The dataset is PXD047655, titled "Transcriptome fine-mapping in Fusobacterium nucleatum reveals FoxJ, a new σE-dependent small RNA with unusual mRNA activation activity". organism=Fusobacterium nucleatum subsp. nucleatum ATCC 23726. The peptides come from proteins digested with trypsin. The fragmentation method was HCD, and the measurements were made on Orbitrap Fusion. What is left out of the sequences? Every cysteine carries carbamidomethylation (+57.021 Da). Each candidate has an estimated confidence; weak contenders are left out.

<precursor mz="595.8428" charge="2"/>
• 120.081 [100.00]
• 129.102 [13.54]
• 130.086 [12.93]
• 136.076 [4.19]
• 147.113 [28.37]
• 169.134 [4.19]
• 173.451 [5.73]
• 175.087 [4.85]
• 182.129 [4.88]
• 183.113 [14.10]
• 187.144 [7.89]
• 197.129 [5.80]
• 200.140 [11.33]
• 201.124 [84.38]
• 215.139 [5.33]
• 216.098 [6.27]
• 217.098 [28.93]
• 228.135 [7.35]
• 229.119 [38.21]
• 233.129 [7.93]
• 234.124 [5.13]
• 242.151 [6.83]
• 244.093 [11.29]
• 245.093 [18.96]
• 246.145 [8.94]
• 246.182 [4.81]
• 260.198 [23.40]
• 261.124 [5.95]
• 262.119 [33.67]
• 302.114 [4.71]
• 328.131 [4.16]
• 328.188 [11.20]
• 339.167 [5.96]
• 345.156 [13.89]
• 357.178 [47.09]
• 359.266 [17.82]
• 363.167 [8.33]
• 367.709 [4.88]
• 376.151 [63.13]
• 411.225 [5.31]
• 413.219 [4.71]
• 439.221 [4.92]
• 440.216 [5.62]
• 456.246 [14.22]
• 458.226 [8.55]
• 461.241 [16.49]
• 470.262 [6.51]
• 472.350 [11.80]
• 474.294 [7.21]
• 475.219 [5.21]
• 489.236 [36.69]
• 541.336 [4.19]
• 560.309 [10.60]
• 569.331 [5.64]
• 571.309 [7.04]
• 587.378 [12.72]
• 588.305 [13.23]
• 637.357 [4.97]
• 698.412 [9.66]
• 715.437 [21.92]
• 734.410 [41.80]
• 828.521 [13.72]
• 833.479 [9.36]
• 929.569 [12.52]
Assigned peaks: y1 at 147.113; y2 at 260.198; y3 at 359.266; y4 at 472.350; y5 at 587.378; y6 at 715.437; y7 at 828.521; y8 at 929.569; b2 at 262.119; b3 at 363.167; y1-18 at 129.102; y1-17 at 130.086; y6-17 at 698.412; b2-17 at 245.093; b3-18 at 345.156; a2 at 234.124; DLV internal at 328.188; LQD internal at 357.178; QDLV internal at 456.246; TLQD internal at 458.226; LQDL internal at 470.262; imm. F at 120.081
Putative IDs:
* FNTLQDLVIK (0.99)
PTMs: none; Formula: C55H91N13O16; Theoretical neutral mass: 1189.6707 Da; Matched intensity: 45%; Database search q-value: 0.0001; Source protein: Putative dipeptidase (pepD2, D5RFX7); Taxon: Fusobacterium nucleatum; Precursor neutral mass: 1189.671 Da